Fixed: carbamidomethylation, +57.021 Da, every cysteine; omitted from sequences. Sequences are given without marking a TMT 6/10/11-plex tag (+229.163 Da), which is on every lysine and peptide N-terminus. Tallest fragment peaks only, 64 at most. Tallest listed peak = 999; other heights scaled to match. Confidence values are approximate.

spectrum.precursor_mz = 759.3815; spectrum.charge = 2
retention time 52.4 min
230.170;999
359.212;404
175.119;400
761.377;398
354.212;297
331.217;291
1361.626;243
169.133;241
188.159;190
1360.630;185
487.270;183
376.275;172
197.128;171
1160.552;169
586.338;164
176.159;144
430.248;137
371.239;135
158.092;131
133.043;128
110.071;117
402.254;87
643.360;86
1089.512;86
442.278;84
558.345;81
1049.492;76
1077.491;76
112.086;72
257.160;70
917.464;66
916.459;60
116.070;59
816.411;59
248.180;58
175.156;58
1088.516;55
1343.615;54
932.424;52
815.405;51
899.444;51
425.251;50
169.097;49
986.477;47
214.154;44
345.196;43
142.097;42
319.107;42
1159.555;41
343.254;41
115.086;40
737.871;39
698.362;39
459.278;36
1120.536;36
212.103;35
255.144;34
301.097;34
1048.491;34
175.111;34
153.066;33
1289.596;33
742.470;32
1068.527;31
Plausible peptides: {"EAGVGN(+0.98)GTCAPVR": "fairly confident"}
Mods: deamidation on N6 | Chemical formula: C59[13C]4H105N18[15N]O22S | Error: -1.5 ppm | Bond coverage: 10 of 12 | Measured neutral mass: 1516.748 Da | Order not shown by the fragments: N6-G7, P11-V12
Interpreted peaks: 230.17: tag ion; 359.21: b(1); 175.12: y(1); 354.21: y(3)-NH3; 331.22: a(1); 487.27: b(3); 586.34: b(4); 430.25: b(2); 371.24: y(3); 158.09: y(1)-NH3; 133.04: imm C(cam); 402.25: a(2); 643.36: b(5); 442.28: y(4); 558.35: a(4); 112.09: imm R-NH3; 257.16: y(2)-NH3; 917.46: b(8) M+1; 916.46: b(8); 1088.52: y(11); 932.42: y(9); 815.41: b(7); 425.25: y(4)-NH3; 319.11: internal GTC; 1159.56: y(12); 459.28: a(3); 301.10: internal GTC-H2O

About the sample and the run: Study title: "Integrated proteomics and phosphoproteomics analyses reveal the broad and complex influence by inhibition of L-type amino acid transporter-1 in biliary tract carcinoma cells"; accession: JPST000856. Organism(s): Homo sapiens. Experimental condition: strain: KKU-213; material: biliary tract cancer cells; extract: whole proteome. Protease: trypsin. Source instrument: Q Exactive.